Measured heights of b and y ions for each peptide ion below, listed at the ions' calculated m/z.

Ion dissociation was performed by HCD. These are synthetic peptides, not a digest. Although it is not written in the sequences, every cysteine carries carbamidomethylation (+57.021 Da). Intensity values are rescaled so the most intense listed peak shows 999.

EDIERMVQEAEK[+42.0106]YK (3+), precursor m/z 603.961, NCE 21
147.113 70 y1
245.077 170 b2
310.176 100 y2
340.684 180 y5^2
358.161 40 b3
387.676 50 b6^2
405.206 90 y6^2
437.210 80 b7^2
469.235 280 y7^2
480.282 150 y3
501.240 190 b8^2
518.769 70 y8^2
565.761 150 b9^2
584.289 30 y9^2
601.280 40 b10^2
609.324 609 y4
643.305 20 b5
662.340 300 y10^2
680.361 699 y5
726.861 629 y11^2
774.345 110 b6
783.403 589 y12^2
809.404 999 y6
840.917 160 y13^2
873.413 140 b7
937.463 689 y7
1001.472 60 b8
1036.531 40 y8

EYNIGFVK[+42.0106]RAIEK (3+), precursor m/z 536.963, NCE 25
147.113 10 y1
293.113 20 b2
393.745 30 y6^2
407.156 10 b3
443.279 50 y7^2
516.814 80 y8^2
545.324 999 y9^2
601.866 180 y10^2
658.888 280 y11^2
740.420 20 y12^2

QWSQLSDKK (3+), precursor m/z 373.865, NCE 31
138.108 62 y2^2
147.113 350 y1
239.137 144 y4^2
275.208 927 y2
295.679 31 y5^2
315.145 82 b2
390.235 237 y3
402.177 134 b3
403.224 124 y7^2
477.267 999 y4
487.241 21 b8^2
530.236 31 b4
590.351 577 y5
718.409 21 y6
805.441 72 y7

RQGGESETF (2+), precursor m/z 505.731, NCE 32
166.086 579 y1
267.134 340 y2
285.167 30 b2
399.210 40 b4
423.191 80 b8^2
528.253 250 b5
615.284 220 b6
744.327 999 b7
845.375 360 b8